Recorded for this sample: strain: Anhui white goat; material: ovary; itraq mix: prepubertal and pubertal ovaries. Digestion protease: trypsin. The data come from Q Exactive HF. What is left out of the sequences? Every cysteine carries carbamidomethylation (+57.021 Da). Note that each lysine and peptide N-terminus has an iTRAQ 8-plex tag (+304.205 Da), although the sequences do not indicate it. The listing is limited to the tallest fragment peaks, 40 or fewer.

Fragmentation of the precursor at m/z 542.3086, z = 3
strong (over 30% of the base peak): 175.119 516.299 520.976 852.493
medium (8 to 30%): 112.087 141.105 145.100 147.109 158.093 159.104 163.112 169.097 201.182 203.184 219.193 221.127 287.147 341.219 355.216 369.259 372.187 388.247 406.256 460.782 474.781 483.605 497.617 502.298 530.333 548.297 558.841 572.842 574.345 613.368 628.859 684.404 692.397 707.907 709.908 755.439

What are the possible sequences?
TFRPAAM(ox)LIER
Est. probability: 0.99
Alternative assignments: none close

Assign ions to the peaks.
y1	175.119
p-CH4SO+++	520.976
y8-CH4SO	852.493
imm R-NH3	112.087
b6++	474.781
b3-NH3	692.397
b3++	355.216
y6-CH4SO	684.404
b1	406.256
y7-CH4SO	755.439
y5-CH4SO	613.368
y1-NH3	158.093
b7++	548.297
y4	530.333

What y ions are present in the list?
y1 and y4.